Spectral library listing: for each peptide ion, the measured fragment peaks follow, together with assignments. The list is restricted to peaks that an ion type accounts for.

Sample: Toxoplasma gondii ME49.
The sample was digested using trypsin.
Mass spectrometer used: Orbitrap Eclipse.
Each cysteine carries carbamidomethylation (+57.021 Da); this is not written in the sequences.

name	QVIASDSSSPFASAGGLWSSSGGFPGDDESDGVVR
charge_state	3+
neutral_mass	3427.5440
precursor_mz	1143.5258
x=120.081 y=6 immonium F, x=159.091 y=19 immonium W, x=175.119 y=15 y1, x=200.138 y=10 a2, x=210.124 y=3 b2-H2O,
x=228.134 y=12 b2, x=274.188 y=6 y2, x=316.167 y=5 PFA internal, x=323.206 y=3 b3-H2O, x=324.192 y=7 b3-NH3,
x=341.218 y=6 b3, x=385.136 y=7 PGDD internal, x=395.229 y=4 b4-NH3, x=430.278 y=36 y4, x=514.179 y=4 PGDDE internal,
x=545.307 y=6 y5, x=573.259 y=24 y11++, x=596.297 y=4 b6-H2O, x=632.336 y=9 y6, x=646.799 y=4 y12++,
x=647.302 y=4 y12++ M+1, x=701.349 y=8 b7, x=761.380 y=13 y7, x=857.401 y=9 b9-H2O, x=876.410 y=26 y8,
x=991.439 y=5 y9, x=992.439 y=6 y9 M+1, x=1048.457 y=13 y10, x=1127.506 y=6 y11-H2O, x=1128.505 y=7 y11-H2O M+1,
x=1145.508 y=100 y11, x=1292.589 y=7 y12, x=1349.614 y=11 y13, x=1350.606 y=14 y13 M+1, x=1406.618 y=13 y14,
x=1407.621 y=18 y14 M+1, x=1493.655 y=7 y15, x=1494.658 y=10 y15 M+1, x=1580.688 y=8 y16, x=1667.713 y=9 y17,
x=1853.801 y=4 y18
Est. probability: 0.99

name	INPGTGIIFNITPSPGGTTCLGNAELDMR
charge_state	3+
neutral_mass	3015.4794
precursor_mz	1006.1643
x=175.119 y=9 y1, x=212.103 y=6 NP internal, x=228.134 y=15 b2, x=256.129 y=6 PGT internal, x=262.118 y=6 FN internal,
x=306.159 y=64 y2, x=313.150 y=14 PGTG internal, x=375.203 y=7 IFN internal, x=396.187 y=6 PSPGG internal, x=421.187 y=10 y3,
x=426.234 y=20 NITP internal, x=534.271 y=14 y4, x=539.319 y=21 PGTGII internal, x=540.278 y=8 b6, x=636.334 y=15 b7-NH3,
x=653.361 y=17 b7, x=663.316 y=15 y5, x=734.349 y=17 y6, x=749.420 y=8 b8-NH3, x=766.444 y=13 b8,
x=787.361 y=14 y15-H2O++, x=796.364 y=100 y15++, x=831.373 y=7 y7-NH3, x=839.881 y=10 y16++, x=848.394 y=17 y7,
x=879.406 y=10 y17-H2O++, x=879.886 y=6 y17-NH3++, x=888.406 y=46 y17++, x=896.486 y=10 b9-NH3, x=905.415 y=77 y8,
x=913.515 y=25 b9, x=938.928 y=20 y18++, x=1010.526 y=7 b10-NH3, x=1018.497 y=28 y9, x=1027.550 y=20 b10,
x=1140.636 y=12 b11, x=1178.529 y=34 y10, x=1241.688 y=11 b12, x=1279.579 y=27 y11, x=1380.625 y=8 y12,
x=1437.643 y=10 y13, x=1494.671 y=12 y14, x=1591.722 y=35 y15, x=1678.763 y=7 y16, x=1758.773 y=7 y17-NH3,
x=1775.799 y=31 y17
Est. probability: 0.99

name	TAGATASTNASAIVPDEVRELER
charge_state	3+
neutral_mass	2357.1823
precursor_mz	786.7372
x=145.097 y=12 a2, x=173.092 y=26 b2, x=175.118 y=8 y1, x=212.103 y=10 b3-H2O, x=230.114 y=32 b3,
x=273.155 y=10 a4, x=283.139 y=7 b4-H2O, x=301.151 y=11 b4, x=465.761 y=7 y7++, x=571.792 y=11 y9++,
x=621.330 y=7 y10++, x=713.388 y=7 y12++, x=756.906 y=28 y13++, x=792.426 y=15 y14++, x=849.451 y=33 y15++,
x=899.973 y=33 y16++, x=915.402 y=10 b11-H2O, x=934.482 y=8 y17-H2O++, x=943.486 y=100 y17++, x=979.002 y=64 y18++,
x=1029.528 y=74 y19++, x=1065.059 y=8 y20++, x=1093.556 y=60 y21++, x=1142.568 y=12 y9
Est. probability: 0.99

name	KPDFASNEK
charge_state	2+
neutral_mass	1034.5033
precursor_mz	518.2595
x=84.044 y=3 immonium E-H2O, x=84.080 y=90 immonium K-NH3, x=87.055 y=2 immonium N, x=101.107 y=8 a1, x=102.054 y=6 immonium E,
x=129.101 y=41 y1-H2O, x=130.086 y=9 y1-NH3, x=147.112 y=18 y1, x=185.092 y=3 PD-CO internal, x=209.128 y=4 b2-NH3,
x=213.087 y=8 PD internal, x=226.154 y=9 b2, x=258.144 y=6 y2-H2O, x=276.154 y=5 y2, x=323.171 y=5 b3-H2O,
x=334.140 y=2 DFA internal, x=341.181 y=4 b3, x=360.155 y=6 PDF internal, x=373.172 y=2 y3-NH3, x=390.199 y=4 y3,
x=402.160 y=2 ASNE internal, x=431.191 y=3 PDFA internal, x=454.212 y=22 y8++, x=477.229 y=12 y4, x=509.254 y=13 parent-H2O++,
x=509.747 y=26 parent-NH3++, x=548.268 y=9 y5, x=559.286 y=6 b5, x=646.317 y=4 b6, x=695.336 y=29 y6,
x=743.329 y=5 b7-NH3, x=760.360 y=7 b7, x=793.327 y=4 y7-NH3, x=810.362 y=32 y7, x=872.380 y=5 b8-NH3,
x=889.402 y=15 b8, x=890.382 y=7 y8-NH3, x=907.415 y=100 y8
Est. probability: 0.99

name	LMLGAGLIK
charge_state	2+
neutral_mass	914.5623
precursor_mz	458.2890
x=84.081 y=5 immonium K-NH3, x=86.096 y=66 immonium L/I, x=104.053 y=9 immonium M, x=129.102 y=8 y1-H2O, x=130.086 y=4 y1-NH3,
x=143.118 y=2 LG-CO internal, x=147.113 y=9 y1, x=171.113 y=3 LG internal, x=186.088 y=3 GAG internal, x=199.181 y=2 LI-CO internal,
x=217.137 y=94 a2, x=227.177 y=1 LI internal, x=242.150 y=4 LGA internal, x=242.187 y=2 y2-H2O, x=245.132 y=26 b2,
x=260.197 y=16 y2, x=284.198 y=3 GLI internal, x=299.172 y=26 LGAG internal, x=373.283 y=4 y3, x=430.303 y=9 y4,
x=501.341 y=8 y5, x=515.302 y=4 a6, x=543.295 y=5 b6, x=558.362 y=49 y6, x=671.446 y=100 y7,
x=802.486 y=29 y8
Est. probability: 0.99